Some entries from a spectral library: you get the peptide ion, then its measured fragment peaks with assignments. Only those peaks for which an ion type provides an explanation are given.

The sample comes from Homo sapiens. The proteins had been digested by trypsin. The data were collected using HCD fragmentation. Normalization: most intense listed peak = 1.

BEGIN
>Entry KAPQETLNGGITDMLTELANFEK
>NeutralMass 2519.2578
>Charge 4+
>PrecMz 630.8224
       mz INTENSITY assignment
  120.081     0.094 immonium F
  129.103     0.546    y1-H2O
  147.113     0.086        y1
  172.072     0.155   int. NG
  187.145     0.083 int. TL-CO
  197.130     0.088 int. TL-H2O
  200.140     0.084        b2
  203.103     0.219 int. ET-CO
  215.140     0.079   int. TL
  217.082     0.237   int. TD
  226.119     0.288   int. PQ
  228.135     0.067   int. LN
  229.094     0.212  int. NGG
  231.098     0.262   int. ET
  258.145     0.183    y2-H2O
  276.156     0.154        y2
  328.171     0.078      b6^2
  355.163     0.305  int. PQE
  423.226     0.295        y3
  425.252     0.089        b4
  456.209     0.230 int. PQET
  490.250     0.063 b10-NH3^2
  537.269     0.457        y4
  554.297     0.228        b5
  608.305     1.000        y5
  637.332     0.319    b6-H2O
  654.330     0.271 b13-H2O^2
  655.342     0.458        b6
  663.337     0.314     b13^2
  719.860     0.054 b14-H2O^2
  721.387     0.949        y6
  750.415     0.054    b7-H2O
  768.434     0.299        b7
  850.430     0.707        y7
  882.476     0.156        b8
  939.504     0.057        b9
  951.478     0.928        y8
  978.517     0.057   b10-H2O
  979.496     0.319   b10-NH3
  996.515     0.371       b10
 1046.555     0.073    y9-H2O
 1047.539     0.055    y9-NH3
 1064.565     0.196        y9
 1195.601     0.072       y10
 1260.645     0.172    prec^2
END
Reliability: secure, 99%

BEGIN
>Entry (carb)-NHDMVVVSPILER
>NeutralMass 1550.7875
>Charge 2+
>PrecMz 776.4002
       mz INTENSITY assignment
  110.072     0.573 immonium H
  175.119     0.428        y1
  253.092     0.166   int. HD
  278.087     0.108    b2-NH3
  295.115     0.237        b2
  393.114     0.371    b3-NH3
  410.142     0.604        b3
  483.201     0.086 int. HDMV
  524.155     0.258    b4-NH3
  541.181     0.326        b4
  623.222     0.147    b5-NH3
  627.389     0.145        y5
  640.251     0.283        b5
  697.873     0.088     y12^2
  714.417     0.387        y6
  722.298     0.082    b6-NH3
  739.313     0.075        b6
  767.885     0.130 prec-NH3^2
  813.482     0.564        y7
  912.552     1.000        y8
 1011.621     0.582        y9
 1142.666     0.519       y10
 1257.690     0.497       y11
END
Reliability: secure, 99%

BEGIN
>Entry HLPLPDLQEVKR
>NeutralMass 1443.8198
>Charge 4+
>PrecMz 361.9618
       mz INTENSITY assignment
  101.071     0.040 immonium Q
  110.072     1.000 immonium H
  158.092     0.018    y1-NH3
  175.119     0.221        y1
  185.092     0.119 int. PD-CO
  201.123     0.185 int. DL-CO
  201.644     0.022      y3^2
  213.087     0.250   int. PD
  223.155     0.183        a2
  229.118     0.038   int. DL
  242.149     0.023   int. LQ
  251.150     0.356        b2
  258.108     0.019   int. QE
  286.188     0.026    y2-NH3
  303.214     0.074        y2
  321.189     0.044  y5-H2O^2
  321.682     0.057  y5-NH3^2
  326.170     0.048  int. LPD
  328.853     0.073      y8^3
  330.192     0.052      y5^2
  348.202     0.039        b3
  386.736     0.061      y6^2
  402.282     0.091        y3
  444.250     0.087      y7^2
  454.228     0.017 int. PDLQ
  483.768     0.017  y8-H2O^2
  484.269     0.017 y8-H2O^2 isotope
  492.776     0.147      y8^2
  513.311     0.016    y4-H2O
  531.325     0.192        y4
  641.372     0.024    y5-H2O
  642.358     0.064    y5-NH3
  659.383     0.214        y5
  772.467     0.152        y6
  870.470     0.028    y7-NH3
  887.494     0.205        y7
END
Reliability: secure, 99%